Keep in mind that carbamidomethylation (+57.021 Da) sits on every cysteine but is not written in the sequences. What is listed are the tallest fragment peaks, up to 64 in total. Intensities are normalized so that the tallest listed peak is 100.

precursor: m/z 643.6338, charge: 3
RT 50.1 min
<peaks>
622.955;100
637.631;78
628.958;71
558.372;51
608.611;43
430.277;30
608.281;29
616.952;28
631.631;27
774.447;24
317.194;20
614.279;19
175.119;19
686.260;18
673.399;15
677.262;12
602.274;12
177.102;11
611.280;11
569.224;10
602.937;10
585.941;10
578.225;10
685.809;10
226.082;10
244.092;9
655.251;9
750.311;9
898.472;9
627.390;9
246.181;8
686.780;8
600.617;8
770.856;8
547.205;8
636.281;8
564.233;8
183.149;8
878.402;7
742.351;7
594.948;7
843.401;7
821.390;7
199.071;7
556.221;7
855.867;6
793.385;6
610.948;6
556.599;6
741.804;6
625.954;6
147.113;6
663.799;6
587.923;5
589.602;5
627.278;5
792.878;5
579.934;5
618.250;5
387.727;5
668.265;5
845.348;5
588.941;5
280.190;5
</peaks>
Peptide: ENTTIVEGSGETDKIAAR + a calcium ion in place of two protons (+37.947 Da) (site open)
Posterior probability: 90%
Species: Bacillus atrophaeus; Neutral mass: 1927.880 Da
Peak labels: 175.119 [y1] | 226.082 [b2-H2O] | 244.092 [b2] | 317.194 [y3] | 387.727 [y7^2] | 430.277 [y4] | 558.372 [y5] | 600.617 [y17^3] | 627.278 [y12-H2O^2] | 636.281 [y12^2] | 637.631 [prec-H2O^3] | 673.399 [y6] | 685.809 [y13^2] | 741.804 [b14-NH3^2] | 742.351 [y14^2] | 750.311 [b14^2] | 774.447 [y7] | 792.878 [y15^2] | 793.385 [y15^2 M+1] | 843.401 [y16^2]

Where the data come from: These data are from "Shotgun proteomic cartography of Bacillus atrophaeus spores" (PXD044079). The sample was prepared from Bacillus atrophaeus ATCC 9372. Sample details: strain: ATCC 9372; material: spores; extract: SDS-PAGE single band, trypsin digest. The proteins had been digested by trypsin. The experiment used Q Exactive HF as its mass spectrometer.